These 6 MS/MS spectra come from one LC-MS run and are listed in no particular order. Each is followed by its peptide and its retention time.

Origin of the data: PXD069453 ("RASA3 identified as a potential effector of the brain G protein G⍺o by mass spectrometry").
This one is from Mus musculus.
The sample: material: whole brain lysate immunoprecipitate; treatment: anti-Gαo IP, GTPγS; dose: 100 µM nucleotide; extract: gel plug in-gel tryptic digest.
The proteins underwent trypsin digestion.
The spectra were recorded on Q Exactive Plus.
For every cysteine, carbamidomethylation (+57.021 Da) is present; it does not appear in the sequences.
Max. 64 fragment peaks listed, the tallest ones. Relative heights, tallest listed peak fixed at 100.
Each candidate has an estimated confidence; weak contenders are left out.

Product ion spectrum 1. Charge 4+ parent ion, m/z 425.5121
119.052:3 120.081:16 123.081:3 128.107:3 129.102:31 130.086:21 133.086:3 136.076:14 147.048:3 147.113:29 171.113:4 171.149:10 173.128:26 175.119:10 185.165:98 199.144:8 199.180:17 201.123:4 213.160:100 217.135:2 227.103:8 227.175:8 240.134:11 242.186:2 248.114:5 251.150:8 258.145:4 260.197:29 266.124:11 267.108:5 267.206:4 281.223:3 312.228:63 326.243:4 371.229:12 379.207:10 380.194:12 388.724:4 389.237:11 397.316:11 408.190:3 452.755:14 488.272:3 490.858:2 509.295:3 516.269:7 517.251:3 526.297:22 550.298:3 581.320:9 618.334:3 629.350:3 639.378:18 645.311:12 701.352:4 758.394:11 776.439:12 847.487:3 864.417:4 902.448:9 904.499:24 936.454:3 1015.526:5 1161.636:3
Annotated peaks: y1-H2O 129.102 | y1-NH3 130.086 | y1 147.113 | IG internal 171.113 | VV-CO internal 171.149 | SL-CO internal 173.128 | a2 185.165 | VV internal 199.144 | LI-CO internal 199.180 | SL internal 201.123 | b2 213.160 | LI internal 227.175 | IGS-H2O internal 240.134 | y2-H2O 242.186 | HL internal 251.150 | IGS internal 258.145 | y2 260.197 | GAH internal 266.124 | HE internal 267.108 | b3 312.228 | VLI internal 326.243 | y3-H2O 371.229 | LGAH internal 379.207 | LHE internal 380.194 | y6++ 388.724 | y3 389.237 | y8++ 452.755 | y9++ 509.295 | HLHE internal 517.251 | y4 526.297 | y11++ 581.320 | y12-NH3++ 629.350 | y5 639.378 | y6 776.439 | y8 904.499 | y11 1161.636
Candidate: LVVLIGSLGAHLHELK (prob. 0.99)
RT (min): 129.4

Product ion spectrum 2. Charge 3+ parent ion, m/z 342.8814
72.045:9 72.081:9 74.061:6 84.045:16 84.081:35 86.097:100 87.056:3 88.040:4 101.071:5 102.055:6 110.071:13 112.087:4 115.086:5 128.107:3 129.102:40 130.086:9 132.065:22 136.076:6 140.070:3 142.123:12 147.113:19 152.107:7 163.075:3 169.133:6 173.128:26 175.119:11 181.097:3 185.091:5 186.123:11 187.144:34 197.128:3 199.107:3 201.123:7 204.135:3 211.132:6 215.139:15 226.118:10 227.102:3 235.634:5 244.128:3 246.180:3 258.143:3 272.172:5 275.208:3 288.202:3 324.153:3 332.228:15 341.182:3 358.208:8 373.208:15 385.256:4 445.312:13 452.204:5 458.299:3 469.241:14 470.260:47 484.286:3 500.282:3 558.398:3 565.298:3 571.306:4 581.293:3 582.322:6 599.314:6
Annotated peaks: y1++ 74.061 | Imm-Q-NH3 84.045 | Imm-K-NH3 84.081 | Imm-L/I 86.097 | Imm-D 88.040 | Imm-Q 101.071 | y1-H2O 129.102 | y1-NH3 130.086 | y1 147.113 | b2-H2O 226.118 | b2-NH3 227.102 | b2 244.128 | y2 275.208 | b3-NH3 324.153 | y3 332.228 | b3 341.182 | y4 445.312 | b4 469.241 | y5 558.398 | b5-NH3 565.298 | b5 582.322
Candidate: KDPQLLGKK (prob. 0.99)
RT (min): 29.3

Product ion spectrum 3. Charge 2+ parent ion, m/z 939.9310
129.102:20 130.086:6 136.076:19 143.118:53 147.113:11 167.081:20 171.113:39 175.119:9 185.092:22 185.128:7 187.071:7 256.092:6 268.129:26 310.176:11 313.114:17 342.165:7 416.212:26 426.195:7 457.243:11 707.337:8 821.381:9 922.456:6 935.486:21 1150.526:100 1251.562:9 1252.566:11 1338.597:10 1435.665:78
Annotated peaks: y1-H2O 129.102 | y1-NH3 130.086 | Imm-Y 136.076 | a2 143.118 | y1 147.113 | SP-H2O internal 167.081 | b2 171.113 | SP internal 185.092 | EG internal 187.071 | y2 310.176 | b5-H2O 426.195 | y3 457.243 | y5 707.337 | y6 821.381 | y9 1150.526 | y10 1251.562 | y10 isotope 1252.566 | y11 1338.597 | y12 1435.665
Candidate: GLEGSPSTPTMNSYFYK (prob. 0.99)
RT (min): 107.0

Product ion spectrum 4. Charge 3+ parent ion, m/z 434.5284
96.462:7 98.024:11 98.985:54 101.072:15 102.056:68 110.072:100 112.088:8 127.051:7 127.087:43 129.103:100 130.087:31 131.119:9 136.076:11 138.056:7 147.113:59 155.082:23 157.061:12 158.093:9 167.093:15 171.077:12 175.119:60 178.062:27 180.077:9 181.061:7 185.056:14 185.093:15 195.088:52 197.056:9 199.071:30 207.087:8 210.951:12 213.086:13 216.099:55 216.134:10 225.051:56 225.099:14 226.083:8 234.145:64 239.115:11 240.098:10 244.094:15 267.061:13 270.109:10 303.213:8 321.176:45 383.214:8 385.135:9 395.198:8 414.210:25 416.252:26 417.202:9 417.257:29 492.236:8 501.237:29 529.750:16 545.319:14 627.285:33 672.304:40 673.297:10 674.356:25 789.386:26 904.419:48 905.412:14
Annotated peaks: Imm-Q 101.072 | Imm-E 102.056 | Imm-R-NH3 112.088 | y1-H2O 129.103 | y1-NH3 130.087 | y1 147.113 | a2 216.099 | b2-H2O 226.083 | b2 244.094 | GPD internal 270.109 | y2 303.213 | GPDD internal 385.135 | y6++ 395.198 | y3 417.257 | y8-H2O++ 492.236 | y8++ 501.237 | y9++ 529.750 | y4 545.319 | y5 674.356 | y6 789.386 | y7 904.419
Candidate: NEGPDDEQNRK (prob. 0.99)
RT (min): 15.1

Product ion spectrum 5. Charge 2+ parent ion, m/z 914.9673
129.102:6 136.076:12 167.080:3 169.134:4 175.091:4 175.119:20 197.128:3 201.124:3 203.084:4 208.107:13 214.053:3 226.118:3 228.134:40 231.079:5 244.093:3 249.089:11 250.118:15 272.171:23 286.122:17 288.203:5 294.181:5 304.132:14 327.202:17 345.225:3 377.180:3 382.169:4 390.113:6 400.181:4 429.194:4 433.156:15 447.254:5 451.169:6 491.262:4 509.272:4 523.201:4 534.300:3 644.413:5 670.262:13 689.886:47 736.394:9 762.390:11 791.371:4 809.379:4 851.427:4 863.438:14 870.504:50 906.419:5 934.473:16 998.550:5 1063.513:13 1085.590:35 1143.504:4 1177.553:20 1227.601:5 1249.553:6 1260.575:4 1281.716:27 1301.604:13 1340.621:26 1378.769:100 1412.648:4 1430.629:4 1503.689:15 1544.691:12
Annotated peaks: PV-CO internal 169.134 | a2 175.091 | y1 175.119 | PV internal 197.128 | SI internal 201.124 | b2 203.084 | QP internal 226.118 | TM[Oxidation]-H2O internal 231.079 | TM[Oxidation] internal 249.089 | b3-H2O 286.122 | y2 288.203 | PPV internal 294.181 | b3 304.132 | b4-H2O 433.156 | b4 451.169 | PPVSQ internal 509.272 | y10-H2O++ 534.300 | y6 644.413 | y13++ 689.886 | y8 870.504 | y10 1085.590 | y12 1281.716 | y13 1378.769
Candidate: AMTM[Oxidation]PPVSQPEGSIVLR (prob. 0.99)
RT (min): 96.1

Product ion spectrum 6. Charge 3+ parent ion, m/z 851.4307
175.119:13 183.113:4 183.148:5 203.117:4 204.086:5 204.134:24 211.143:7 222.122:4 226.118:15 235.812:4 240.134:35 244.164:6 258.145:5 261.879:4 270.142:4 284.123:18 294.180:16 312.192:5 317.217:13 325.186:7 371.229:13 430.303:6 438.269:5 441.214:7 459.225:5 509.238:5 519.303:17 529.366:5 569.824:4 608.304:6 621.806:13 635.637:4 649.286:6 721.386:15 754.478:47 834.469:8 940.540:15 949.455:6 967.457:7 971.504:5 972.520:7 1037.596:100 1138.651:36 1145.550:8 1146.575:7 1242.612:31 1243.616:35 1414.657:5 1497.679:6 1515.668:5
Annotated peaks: y2 204.134 | PQ internal 226.118 | b2-H2O 240.134 | b2 258.145 | b5-H2O++ 270.142 | PGE internal 284.123 | y3 317.217 | PQV internal 325.186 | b3 371.229 | y4 430.303 | PQVL internal 438.269 | y10++ 519.303 | y5 529.366 | y11++ 569.824 | PGEPQV internal 608.304 | b11-H2O++ 649.286 | y7 754.478 | y9 940.540 | b8-H2O 949.455 | b8 967.457 | y10 1037.596 | y11 1138.651 | b12 1414.657 | b13-H2O 1497.679 | b13 1515.668
Candidate: EKIEGCHICTSVTPGEPQVLLGK (prob. 0.99)
RT (min): 96.7